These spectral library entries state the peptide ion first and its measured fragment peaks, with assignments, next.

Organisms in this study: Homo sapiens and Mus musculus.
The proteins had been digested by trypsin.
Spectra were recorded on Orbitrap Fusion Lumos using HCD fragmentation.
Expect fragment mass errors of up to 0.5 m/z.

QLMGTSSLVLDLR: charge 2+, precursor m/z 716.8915
1) (708.14, 1000) <precursor-18^2>
2) (616.64, 605)
3) (136.23, 267)
4) (288.37, 259) <y2>
5) (728.30, 199) <y6>
6) (215.30, 186)
7) (699.25, 186)
8) (242.31, 176) <b2>
9) (615.37, 153) <y5>
10) (516.60, 144) <y4>
11) (214.25, 140) <a2>
12) (187.14, 127)
13) (782.66, 122)
14) (760.52, 118)
15) (710.36, 118)
16) (265.32, 111)
17) (1191.67, 107) <y11>
18) (772.17, 106)
19) (748.21, 87)
20) (501.62, 82)
21) (514.26, 82) <b5-17>
22) (1192.74, 81) <y11+i>
23) (224.32, 79) <b2-18>
24) (373.26, 77) <b3>
25) (403.45, 75) <y3>
26) (282.28, 73)
27) (247.34, 73)
28) (147.23, 73)
29) (747.28, 73)
30) (596.20, 72)
31) (197.25, 70)
32) (217.34, 69)
33) (413.29, 69) <b4-17>
34) (199.07, 68)
35) (677.31, 68) <a7>
36) (173.27, 66)
37) (658.66, 66)
38) (183.23, 65)
39) (496.38, 65)
40) (707.28, 64)
Confidence: strong